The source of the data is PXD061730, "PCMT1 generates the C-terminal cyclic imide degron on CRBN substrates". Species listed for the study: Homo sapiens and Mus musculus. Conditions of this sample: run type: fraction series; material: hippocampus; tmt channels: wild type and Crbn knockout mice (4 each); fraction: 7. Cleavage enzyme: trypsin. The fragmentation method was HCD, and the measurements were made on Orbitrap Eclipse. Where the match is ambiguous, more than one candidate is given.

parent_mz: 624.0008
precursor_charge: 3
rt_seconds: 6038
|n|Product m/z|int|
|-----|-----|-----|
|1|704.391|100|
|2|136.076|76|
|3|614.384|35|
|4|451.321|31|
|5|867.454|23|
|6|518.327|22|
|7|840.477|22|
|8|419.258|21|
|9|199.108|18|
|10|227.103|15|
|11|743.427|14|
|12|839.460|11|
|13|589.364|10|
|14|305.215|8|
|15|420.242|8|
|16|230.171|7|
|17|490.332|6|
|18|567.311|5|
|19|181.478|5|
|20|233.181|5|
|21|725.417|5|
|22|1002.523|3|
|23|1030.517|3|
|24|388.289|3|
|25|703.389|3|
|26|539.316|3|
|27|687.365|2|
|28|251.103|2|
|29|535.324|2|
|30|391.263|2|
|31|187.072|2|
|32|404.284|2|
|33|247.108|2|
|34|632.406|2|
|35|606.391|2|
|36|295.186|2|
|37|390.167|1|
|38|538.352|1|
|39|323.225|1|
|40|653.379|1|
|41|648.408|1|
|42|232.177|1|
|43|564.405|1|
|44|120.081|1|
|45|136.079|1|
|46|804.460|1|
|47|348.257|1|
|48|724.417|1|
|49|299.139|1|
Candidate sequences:
- [TMTpro]-NVADYYPEYK[TMTpro] 0.99
Chemical formula: C75[13C]14H130N14[15N]4O25
Monoisotopic mass: 1868.9806 Da
Intensity explained: 87%
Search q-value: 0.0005
Precursor neutral mass: 1868.981 Da
Residues whose order the peaks leave open: none
Fragment assignments: 136.076 is immonium Y | 187.072 is internal-AD | 199.108 is internal-PE-CO | 227.103 is internal-PE | 305.215 is intact tag | 390.167 is internal-YPE | 391.263 is a(1) | 419.258 is b(1) | 451.321 is y(1) | 490.332 is a(2) | 518.327 is b(2) | 589.364 is b(3) | 614.384 is y(2) | 687.365 is b(4)-NH3 | 704.391 is b(4) | 725.417 is y(3)-H2O | 743.427 is y(3) | 839.460 is a(5) | 840.477 is y(4) | 867.454 is b(5) | 1002.523 is a(6) | 1030.517 is b(6)